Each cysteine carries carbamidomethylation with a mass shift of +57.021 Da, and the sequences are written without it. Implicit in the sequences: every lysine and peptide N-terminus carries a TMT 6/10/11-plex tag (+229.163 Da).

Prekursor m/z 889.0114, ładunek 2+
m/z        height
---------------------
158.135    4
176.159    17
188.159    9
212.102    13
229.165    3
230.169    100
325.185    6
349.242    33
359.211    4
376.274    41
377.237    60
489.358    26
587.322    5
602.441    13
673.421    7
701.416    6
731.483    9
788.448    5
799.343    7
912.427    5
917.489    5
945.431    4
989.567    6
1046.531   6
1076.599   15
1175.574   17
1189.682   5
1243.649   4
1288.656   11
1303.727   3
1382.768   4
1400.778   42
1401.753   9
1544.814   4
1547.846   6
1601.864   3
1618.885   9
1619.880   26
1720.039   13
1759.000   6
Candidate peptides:
- FPNLSEEEIIK (confidence 0.99)
Formula: C76[13C]8H135N15[15N]2O24
Intensity explained: 77%
Bond coverage: 10 of 10
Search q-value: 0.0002
Protein: Ras-GAP domain-containing protein (NEMVEDRAFT_v1g218988, A7SXE3)
Location: 263-273
Protein's organism: Nematostella vectensis
Measured neutral mass: 1776.008 Da
Ion assignments:
* 212.102 = internal PN
* 230.169 = intact tag
* 325.185 = internal PNL
* 349.242 = a1
* 376.274 = y1
* 377.237 = b1
* 489.358 = y2
* 602.441 = y3
* 673.421 = a4
* 701.416 = b4
* 731.483 = y4
* 788.448 = b5
* 917.489 = b6
* 989.567 = y6
* 1046.531 = b7
* 1076.599 = y7
* 1175.574 = b8
* 1189.682 = y8
* 1288.656 = b9
* 1303.727 = y9
* 1382.768 = y10-18
* 1400.778 = y10
* 1401.753 = b10

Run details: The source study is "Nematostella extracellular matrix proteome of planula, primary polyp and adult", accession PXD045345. The origin of the sample is Nematostella vectensis. Proteins were digested with trypsin. The experiment used Q Exactive as its mass spectrometer.